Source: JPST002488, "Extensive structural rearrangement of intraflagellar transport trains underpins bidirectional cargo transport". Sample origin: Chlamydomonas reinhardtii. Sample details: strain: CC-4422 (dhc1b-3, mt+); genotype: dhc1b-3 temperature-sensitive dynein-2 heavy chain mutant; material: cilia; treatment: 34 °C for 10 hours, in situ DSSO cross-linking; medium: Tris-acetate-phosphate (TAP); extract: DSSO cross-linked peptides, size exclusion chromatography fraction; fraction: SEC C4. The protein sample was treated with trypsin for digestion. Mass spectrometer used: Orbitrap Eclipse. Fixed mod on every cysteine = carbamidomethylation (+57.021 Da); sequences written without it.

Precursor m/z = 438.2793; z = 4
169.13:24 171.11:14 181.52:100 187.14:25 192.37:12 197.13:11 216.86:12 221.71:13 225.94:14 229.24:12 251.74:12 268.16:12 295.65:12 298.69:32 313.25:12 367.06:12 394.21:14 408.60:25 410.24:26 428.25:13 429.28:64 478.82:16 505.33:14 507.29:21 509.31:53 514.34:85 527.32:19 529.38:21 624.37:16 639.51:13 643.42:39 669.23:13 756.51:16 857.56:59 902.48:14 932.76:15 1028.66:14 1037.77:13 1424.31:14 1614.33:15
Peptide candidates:
- EGKLVPVAVTLNLLKR (firm, 99%)
Modifications: none | Molecular formula: C80H144N22O21 | Theoretical neutral mass: 1749.0876 Da | Precursor error: +0.3 ppm | Observed mass: 1749.088 Da | Residues whose order the peaks leave open: E1-L4, L13-R16
What each peak is:
169.13  internal VP-CO
171.11  internal VA
197.13  internal VP
268.16  internal PVA
408.60  y11+++
410.24  b4-H2O
428.25  b4
429.28  y7++
478.82  y8++
505.33  y9-H2O++
509.31  b5-H2O
514.34  y9++
527.32  b5
529.38  y4
624.37  b6
643.42  y5
756.51  y6
857.56  y7